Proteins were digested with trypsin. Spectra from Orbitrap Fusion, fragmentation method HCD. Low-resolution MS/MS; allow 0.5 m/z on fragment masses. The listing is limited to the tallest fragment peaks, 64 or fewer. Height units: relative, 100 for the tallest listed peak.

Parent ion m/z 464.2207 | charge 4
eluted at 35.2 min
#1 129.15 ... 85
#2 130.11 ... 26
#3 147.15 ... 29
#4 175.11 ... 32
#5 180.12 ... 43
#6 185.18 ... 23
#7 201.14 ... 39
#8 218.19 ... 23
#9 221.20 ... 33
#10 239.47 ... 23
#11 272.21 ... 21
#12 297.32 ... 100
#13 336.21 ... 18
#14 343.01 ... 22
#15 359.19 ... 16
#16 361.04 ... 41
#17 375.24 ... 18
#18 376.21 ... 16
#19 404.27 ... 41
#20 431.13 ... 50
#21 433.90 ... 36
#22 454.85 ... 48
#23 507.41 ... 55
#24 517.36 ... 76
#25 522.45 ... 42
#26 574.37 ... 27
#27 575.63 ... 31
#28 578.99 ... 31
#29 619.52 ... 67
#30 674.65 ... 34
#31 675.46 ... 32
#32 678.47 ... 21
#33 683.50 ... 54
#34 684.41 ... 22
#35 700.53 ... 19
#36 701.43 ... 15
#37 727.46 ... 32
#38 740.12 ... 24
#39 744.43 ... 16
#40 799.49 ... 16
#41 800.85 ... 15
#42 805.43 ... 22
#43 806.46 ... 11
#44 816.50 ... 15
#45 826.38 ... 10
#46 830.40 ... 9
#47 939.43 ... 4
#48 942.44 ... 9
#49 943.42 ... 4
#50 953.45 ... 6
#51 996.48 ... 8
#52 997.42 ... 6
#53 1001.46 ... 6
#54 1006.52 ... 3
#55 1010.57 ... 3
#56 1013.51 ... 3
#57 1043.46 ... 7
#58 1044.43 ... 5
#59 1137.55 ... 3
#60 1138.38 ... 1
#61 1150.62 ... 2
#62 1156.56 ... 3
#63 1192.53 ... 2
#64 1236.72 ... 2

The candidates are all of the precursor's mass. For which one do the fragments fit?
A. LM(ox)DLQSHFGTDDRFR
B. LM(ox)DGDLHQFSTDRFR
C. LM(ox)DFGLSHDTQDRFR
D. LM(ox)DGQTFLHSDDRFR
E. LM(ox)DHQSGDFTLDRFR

A, which is LM(ox)DLQSHFGTDDRFR. The number of matched b and y ions is 12 for A, 5 for B, 7 for C, 6 for D and 7 for E.

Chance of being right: 99%
Annotated peaks: 297.32 y4++; 619.52 y10++; 507.41 y8++; 683.50 y11++; 433.90 y7++; 175.11 y1; 575.63 y9++; 740.12 y12++; 996.48 y8-NH3; 997.42 y8-NH3 13C; 1013.51 y8; 1150.62 y9